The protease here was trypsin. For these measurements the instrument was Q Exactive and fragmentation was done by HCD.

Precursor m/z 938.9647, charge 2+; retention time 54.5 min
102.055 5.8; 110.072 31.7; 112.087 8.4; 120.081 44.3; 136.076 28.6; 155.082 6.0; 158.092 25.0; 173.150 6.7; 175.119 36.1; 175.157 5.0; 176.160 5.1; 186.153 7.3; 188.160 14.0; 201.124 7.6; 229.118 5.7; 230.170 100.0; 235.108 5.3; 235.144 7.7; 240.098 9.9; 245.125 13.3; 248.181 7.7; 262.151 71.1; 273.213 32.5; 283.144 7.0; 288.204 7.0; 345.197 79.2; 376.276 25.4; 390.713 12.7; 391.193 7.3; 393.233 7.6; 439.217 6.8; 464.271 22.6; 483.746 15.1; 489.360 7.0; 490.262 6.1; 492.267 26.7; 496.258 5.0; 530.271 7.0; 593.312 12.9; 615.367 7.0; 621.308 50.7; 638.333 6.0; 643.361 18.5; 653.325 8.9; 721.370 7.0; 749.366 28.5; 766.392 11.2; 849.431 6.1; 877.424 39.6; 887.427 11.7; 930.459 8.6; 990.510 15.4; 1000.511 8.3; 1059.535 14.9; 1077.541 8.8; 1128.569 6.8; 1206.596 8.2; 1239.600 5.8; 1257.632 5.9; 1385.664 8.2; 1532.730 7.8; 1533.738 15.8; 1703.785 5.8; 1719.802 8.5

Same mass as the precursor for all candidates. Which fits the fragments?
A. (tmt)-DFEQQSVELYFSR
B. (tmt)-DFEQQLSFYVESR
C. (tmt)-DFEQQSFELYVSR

It is B, (tmt)-DFEQQLSFYVESR. Ion types: b and y; matched: 11 for A, 17 for B and 11 for C.

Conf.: almost certain
Explained peaks: 230.170 -> tag ion; 345.197 -> b1; 262.151 -> y2; 621.308 -> b3; 120.081 -> immonium F; 877.424 -> b5; 175.119 -> y1; 136.076 -> immonium Y; 749.366 -> b4; 492.267 -> b2; 158.092 -> y1-NH3; 464.271 -> a2; 990.510 -> b6; 1059.535 -> b7-H2O; 245.125 -> y2-NH3; 593.312 -> a3; 887.427 -> y7; 653.325 -> y5; 1077.541 -> b7; 930.459 -> prec-NH3^2+; 112.087 -> immonium R-NH3; 1000.511 -> y8; 1206.596 -> b8-H2O; 1385.664 -> y11; 1532.730 -> y12; 201.124 -> int LS; 391.193 -> y3; 721.370 -> a4; 1128.569 -> y9; 849.431 -> a5; 490.262 -> y4; 102.055 -> immonium E; 1239.600 -> y10-NH3; 229.118 -> int VE; 235.108 -> int SF